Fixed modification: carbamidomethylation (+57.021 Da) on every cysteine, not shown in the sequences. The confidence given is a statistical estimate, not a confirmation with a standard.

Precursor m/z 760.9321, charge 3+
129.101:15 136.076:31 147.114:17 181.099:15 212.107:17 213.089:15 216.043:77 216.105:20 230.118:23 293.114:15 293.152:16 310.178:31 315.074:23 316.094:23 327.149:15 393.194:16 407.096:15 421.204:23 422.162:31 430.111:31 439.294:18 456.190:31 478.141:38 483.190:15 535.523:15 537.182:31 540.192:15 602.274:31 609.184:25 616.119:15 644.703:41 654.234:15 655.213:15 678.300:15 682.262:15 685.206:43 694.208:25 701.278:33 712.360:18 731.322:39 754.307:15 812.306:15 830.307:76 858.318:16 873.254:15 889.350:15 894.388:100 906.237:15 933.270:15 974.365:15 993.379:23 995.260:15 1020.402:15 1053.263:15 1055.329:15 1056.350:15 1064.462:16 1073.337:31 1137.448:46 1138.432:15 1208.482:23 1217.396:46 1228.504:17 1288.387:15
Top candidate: ASNKY(ph)GEYAY(ph)YEY(ph)EYK
Est. probability: 0.65
Other candidates: ASNKY(ph)GEYAY(ph)Y(ph)EYEYK (prob. 0.20); ASNKY(ph)GEY(ph)AY(ph)YEYEYK (prob. 0.05)
These differ only in where the modification sits.
Fragment assignments, taking the likeliest candidate: Y immonium (136.076), y(1) (147.114), Y(ph) immonium (216.043), y(2)-NH3 (293.152), y(2) (310.178), y(3)-H2O (421.204), int. YAY(ph) (478.141), y(7)++ (609.184), y(8)++ (644.703), b(10)++ (654.234), y(4) (682.262), b(6) (701.278), b(7)-H2O (812.306), b(7) (830.307), y(6) (974.365), b(8) (993.379), y(7) (1217.396)

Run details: The sample comes from Klebsiella pneumoniae. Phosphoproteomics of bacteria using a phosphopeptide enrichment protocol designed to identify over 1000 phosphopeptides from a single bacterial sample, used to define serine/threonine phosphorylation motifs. Sample conditions: extract: phosphopeptide enrichment. The enzyme used for digestion was trypsin. Run on TripleTOF 5600.